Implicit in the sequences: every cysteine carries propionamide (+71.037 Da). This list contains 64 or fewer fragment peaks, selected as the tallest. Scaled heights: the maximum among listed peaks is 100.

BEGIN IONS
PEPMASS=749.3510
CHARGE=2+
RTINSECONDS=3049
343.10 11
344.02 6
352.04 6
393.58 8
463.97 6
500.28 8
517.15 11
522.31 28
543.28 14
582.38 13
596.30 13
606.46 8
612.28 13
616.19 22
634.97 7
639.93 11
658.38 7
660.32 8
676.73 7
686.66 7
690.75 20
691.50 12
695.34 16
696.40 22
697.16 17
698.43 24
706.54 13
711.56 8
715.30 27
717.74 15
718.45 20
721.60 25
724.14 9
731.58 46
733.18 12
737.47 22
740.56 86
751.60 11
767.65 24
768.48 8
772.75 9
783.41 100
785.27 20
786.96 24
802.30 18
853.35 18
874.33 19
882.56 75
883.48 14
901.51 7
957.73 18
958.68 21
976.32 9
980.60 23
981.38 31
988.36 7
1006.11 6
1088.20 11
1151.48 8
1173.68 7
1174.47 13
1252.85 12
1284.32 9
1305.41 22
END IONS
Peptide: ATNTEVVSCEFAR 99%
Modified residues: only the fixed ones | Chemical formula: C62H100N18O23S | Error: -3.7 ppm | Cleavages seen: 6 of 12 | Protein: Propanediol utilization microcompartment protein PduB (CPZ25_010725, A0A4P9C8C6) | Residues: 93-105 | Precursor neutral mass: 1496.687 Da
Fragment assignments: 522.31 [y4], 696.40 [y5], 783.41 [y6], 882.56 [y7], 981.38 [y8], 606.46 [y10(2+)], 517.15 [b5], 616.19 [b6], 715.30 [b7], 802.30 [b8], 976.32 [b9], 500.28 [b5-NH3], 785.27 [b8-NH3], 740.56 [parent-H2O(2+)], 883.48 [y7 isotope]

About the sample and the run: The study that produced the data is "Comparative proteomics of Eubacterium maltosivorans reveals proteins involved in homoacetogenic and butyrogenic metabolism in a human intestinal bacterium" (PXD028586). Derived from Eubacterium maltosivorans. Recorded for this sample: material: cells; time: late exponential phase. Protease used: trypsin. Tandem mass spectra were obtained on LTQ Orbitrap by means of CID fragmentation. Low-resolution MS/MS; allow 0.5 m/z on fragment masses.